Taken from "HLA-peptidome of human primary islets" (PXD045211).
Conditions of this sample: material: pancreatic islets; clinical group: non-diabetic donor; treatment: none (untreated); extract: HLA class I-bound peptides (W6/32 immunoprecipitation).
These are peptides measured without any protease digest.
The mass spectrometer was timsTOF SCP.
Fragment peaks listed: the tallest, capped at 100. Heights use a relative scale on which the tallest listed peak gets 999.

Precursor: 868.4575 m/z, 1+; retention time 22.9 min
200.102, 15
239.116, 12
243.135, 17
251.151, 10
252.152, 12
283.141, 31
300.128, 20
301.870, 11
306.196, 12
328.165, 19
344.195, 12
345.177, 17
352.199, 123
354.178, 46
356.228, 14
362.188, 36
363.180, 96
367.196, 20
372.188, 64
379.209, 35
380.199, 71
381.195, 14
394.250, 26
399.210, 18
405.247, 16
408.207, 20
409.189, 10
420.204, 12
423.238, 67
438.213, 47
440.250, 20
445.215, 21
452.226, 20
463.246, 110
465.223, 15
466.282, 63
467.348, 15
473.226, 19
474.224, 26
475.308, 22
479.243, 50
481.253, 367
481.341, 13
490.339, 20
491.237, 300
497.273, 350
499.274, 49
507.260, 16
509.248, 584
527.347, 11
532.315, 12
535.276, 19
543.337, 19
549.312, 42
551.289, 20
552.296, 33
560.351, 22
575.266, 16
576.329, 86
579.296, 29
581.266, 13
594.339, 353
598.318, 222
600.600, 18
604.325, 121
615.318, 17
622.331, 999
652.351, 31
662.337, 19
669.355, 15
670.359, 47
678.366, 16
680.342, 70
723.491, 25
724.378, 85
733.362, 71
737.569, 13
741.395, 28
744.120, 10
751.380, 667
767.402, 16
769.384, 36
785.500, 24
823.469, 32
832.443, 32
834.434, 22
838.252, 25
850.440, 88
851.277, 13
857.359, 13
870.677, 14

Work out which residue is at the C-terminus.
The residue is valine (V).

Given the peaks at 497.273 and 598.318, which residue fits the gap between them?
Spacing 101.045 -> threonine (T), residue mass 101.048.

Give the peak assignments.
497.273 = y4 | 598.318 = y5 +T | 669.355 = y6 +A | 200.102 = b3 +GAA | 372.188 = b5 +AT | 509.248 = b6 +H | 622.331 = b7 +L | 751.380 = b8 +E | 354.178 = b5-H2O | 491.237 = b6-H2O | 604.325 = b7-H2O | 733.362 = b8-H2O | 344.195 = a5 | 481.253 = a6 | 594.339 = a7 | 850.440 = precursor-H2O | 239.116 = internal-TH | 243.135 = internal-LE | 251.151 = internal-HL | 352.199 = internal-THL | 362.188 = internal-HLE-H2O | 380.199 = internal-HLE | 423.238 = internal-ATHL

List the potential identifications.
  GAAATHLEV - 0.99

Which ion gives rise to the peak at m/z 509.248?
mz=509.248; ion=b6; description=the first 6 residues (GAAATH), charge 1+

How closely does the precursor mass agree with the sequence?
Error +6.0 ppm vs. calculated m/z 868.4523.

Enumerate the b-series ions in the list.
b3, b5, b6, b7 and b8.

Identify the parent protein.
GPI-anchor transamidase component PIGS (PIGS, Q96S52), residues 5 to 13.